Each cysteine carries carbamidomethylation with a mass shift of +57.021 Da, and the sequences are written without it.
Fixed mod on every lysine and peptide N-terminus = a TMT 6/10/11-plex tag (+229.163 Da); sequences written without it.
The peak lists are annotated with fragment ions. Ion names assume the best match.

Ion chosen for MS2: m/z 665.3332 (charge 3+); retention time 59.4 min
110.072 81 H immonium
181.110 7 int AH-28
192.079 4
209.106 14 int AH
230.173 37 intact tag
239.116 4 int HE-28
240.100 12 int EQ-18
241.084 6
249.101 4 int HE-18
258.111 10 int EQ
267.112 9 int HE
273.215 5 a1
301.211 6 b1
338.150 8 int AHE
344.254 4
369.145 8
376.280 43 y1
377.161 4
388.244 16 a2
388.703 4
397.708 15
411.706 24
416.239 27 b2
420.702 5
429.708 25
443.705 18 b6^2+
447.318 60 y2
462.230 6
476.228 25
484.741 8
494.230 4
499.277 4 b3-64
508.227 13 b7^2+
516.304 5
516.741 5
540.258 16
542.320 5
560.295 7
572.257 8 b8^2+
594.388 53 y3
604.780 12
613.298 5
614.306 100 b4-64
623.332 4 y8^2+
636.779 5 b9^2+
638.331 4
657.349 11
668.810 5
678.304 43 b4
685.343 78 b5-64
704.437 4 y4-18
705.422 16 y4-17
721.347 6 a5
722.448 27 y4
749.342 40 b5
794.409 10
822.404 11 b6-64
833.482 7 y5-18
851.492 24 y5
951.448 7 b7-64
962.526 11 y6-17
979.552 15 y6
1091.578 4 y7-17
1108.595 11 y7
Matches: {"ADM[Oxidation]DAHEQEQFAK": "almost certain"}
Molecular formula: C79[13C]8H134N20[15N]2O29S
Explained intensity: 79%
Cleavages seen: 11 of 12
Protein match: Methyl-accepting chemotaxis sensory transducer (Dhaf_2112, B8FS10)
Protein's organism: Desulfitobacterium hafniense
Neutral mass: 1992.978 Da

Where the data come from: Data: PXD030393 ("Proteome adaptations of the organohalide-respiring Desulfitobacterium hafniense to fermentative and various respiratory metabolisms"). Species of origin: Desulfitobacterium hafniense DCB-2. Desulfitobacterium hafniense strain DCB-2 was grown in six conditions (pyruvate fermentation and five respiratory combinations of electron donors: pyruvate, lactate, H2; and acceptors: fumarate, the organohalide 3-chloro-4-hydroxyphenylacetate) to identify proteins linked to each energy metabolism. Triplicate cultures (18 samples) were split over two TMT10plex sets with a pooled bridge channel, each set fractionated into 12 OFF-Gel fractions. The sample: strain: DCB-2; material: cells; extract: OFF-Gel peptide fraction; fraction: 01. The protease used was trypsin. The fragmentation method was HCD, and the measurements were made on Orbitrap Fusion Lumos.